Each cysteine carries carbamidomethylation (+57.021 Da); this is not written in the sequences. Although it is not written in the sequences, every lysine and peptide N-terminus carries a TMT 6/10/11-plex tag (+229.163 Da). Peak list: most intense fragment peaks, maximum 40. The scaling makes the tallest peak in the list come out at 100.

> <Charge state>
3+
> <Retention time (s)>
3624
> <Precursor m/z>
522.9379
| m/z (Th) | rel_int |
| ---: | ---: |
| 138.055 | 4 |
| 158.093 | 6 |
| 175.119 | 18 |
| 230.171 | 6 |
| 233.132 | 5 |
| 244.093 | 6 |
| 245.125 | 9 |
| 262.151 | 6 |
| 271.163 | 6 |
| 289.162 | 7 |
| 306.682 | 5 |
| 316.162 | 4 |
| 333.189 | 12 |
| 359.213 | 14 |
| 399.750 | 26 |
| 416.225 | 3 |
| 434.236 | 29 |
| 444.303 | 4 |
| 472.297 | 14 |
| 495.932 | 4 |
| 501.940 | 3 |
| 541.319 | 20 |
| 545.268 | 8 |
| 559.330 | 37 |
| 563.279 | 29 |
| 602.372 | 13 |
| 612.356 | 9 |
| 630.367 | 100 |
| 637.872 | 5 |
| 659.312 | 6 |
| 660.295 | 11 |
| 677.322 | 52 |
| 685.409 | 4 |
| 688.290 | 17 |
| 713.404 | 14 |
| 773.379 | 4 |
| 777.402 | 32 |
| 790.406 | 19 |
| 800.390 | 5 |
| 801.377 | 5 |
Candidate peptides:
1. EISAM(ox)INETASR - 99%
Molecular formula: C61[13C]4H112N17[15N]O24S; Calculated mass: 1565.7922 Da; Intensity explained: 83%; Neutral mass: 1565.792 Da; Residues the ladder does not order: none
Peak labels:
158.093 → y1-NH3
175.119 → y1
230.171 → cleaved tag
244.093 → NE internal
245.125 → y2-NH3
262.151 → y2
316.162 → y3-NH3
333.189 → y3
359.213 → b1
416.225 → y4-H2O
434.236 → y4
444.303 → a2
472.297 → b2
541.319 → b3-H2O
545.268 → y5-H2O
559.330 → b3
563.279 → y5
602.372 → a4
612.356 → b4-H2O
630.367 → b4
659.312 → y6-H2O
660.295 → y6-NH3
677.322 → y6
713.404 → b5-CH4SO
773.379 → y7-NH3
777.402 → b5
790.406 → y7

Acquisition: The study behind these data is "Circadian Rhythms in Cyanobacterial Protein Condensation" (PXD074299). The sample material stems from Synechococcus elongatus PCC 7942 = FACHB-805. Protein digestion was performed with trypsin. How were the spectra acquired? On Orbitrap Fusion Lumos, using HCD.